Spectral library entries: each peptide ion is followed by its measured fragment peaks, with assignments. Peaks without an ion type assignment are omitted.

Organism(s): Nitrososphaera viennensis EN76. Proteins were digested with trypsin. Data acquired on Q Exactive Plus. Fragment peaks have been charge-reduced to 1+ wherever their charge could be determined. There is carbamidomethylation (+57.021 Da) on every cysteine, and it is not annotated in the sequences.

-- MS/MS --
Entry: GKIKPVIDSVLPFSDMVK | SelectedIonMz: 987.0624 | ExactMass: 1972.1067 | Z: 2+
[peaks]
147.113 (31) y1
169.133 (16) int PV-CO
186.124 (392) b2
197.129 (38) int PV
242.186 (257) int KI
246.181 (75) y2
281.197 (262) b3-H2O
299.208 (404) b3
427.303 (208) b4
447.188 (32) int PFSD
623.432 (18) b6
677.301 (32) int PFSDMV
736.504 (28) b7
823.404 (340) y7
851.541 (22) b8
936.495 (25) y8
1035.568 (19) y9
1122.585 (121) y10
1150.717 (168) b11
1237.622 (22) y11
1350.708 (50) y12
1546.818 (1000) y14
1674.916 (140) y15
1973.105 (676) precursor
Match confidence: 99%

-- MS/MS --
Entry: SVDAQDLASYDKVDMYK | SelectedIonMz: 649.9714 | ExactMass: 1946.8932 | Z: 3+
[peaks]
136.076 (118) imm. Y
147.113 (77) y1
159.077 (58) int AS
159.113 (1000) a2
187.071 (59) int DA
187.108 (191) b2
200.103 (12) int AQ
201.124 (15) int DL-CO
229.117 (12) int DL
244.092 (64) int QD
300.156 (12) int DLA
302.135 (80) b3
310.177 (33) y2
315.129 (81) int DAQ
322.142 (11) int ASY
430.157 (106) int DAQD
441.217 (58) y3
556.243 (30) y4
574.770 (12) y9^2+
655.311 (25) y5
666.823 (21) y11^2+
783.406 (14) y6
823.894 (22) y14^2+
881.400 (47) y15^2+
898.430 (25) y7
1061.481 (30) y8
1148.518 (103) y9
1219.563 (150) y10
1332.642 (20) y11
1447.663 (23) y12
1557.700 (30) y13-H2O
Match confidence: 99%